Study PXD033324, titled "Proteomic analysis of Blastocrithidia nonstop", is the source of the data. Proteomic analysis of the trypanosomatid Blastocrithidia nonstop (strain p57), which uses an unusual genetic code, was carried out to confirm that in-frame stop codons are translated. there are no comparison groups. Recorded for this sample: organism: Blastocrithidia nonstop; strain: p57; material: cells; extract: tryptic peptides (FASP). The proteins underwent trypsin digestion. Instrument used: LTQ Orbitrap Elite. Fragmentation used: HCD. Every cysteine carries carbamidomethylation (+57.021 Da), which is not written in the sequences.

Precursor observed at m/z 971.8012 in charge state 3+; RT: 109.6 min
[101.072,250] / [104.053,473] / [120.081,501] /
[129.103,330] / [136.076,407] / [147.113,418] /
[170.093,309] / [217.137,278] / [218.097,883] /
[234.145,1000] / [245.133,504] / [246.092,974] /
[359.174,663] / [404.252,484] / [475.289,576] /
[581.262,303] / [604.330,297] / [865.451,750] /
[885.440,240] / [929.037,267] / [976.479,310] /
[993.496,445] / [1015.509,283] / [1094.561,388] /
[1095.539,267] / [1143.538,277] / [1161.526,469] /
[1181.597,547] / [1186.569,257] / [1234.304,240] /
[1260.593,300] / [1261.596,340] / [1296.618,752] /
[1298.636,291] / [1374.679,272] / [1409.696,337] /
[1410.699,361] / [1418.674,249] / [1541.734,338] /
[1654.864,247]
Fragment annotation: 147.113: y1; 234.145: y2; 404.252: y4; 475.289: y5; 604.330: y6; 865.451: y9; 993.496: y10; 1094.561: y11; 1181.597: y12; 1296.618: y13; 1409.696: y14; 246.092: b2; 359.174: b3; 1161.526: b12; 1260.593: b13; 129.103: y1-18; 976.479: y10-17; 218.097: a2; 217.137: internal MI-28; 245.133: internal MI; 101.072: Imm-Q; 104.053: Imm-M; 120.081: Imm-F; 1261.596: b13 isotope; 1410.699: y14 isotope
Suggested sequence: NMITGTSQADAAVLMIDSTQGGFEAGISK
ID confidence: very strong
Other candidates: n/a
Elemental formula: C122H201N33O45S2
Mass error: -2.7 ppm
Matched intensity: 75%
Bond coverage: 15 of 28
Precursor neutral mass: 2912.382 Da
Stretches of unproven order: N1-M2, T4-A12, L14-M15, G21-F23, G26-I27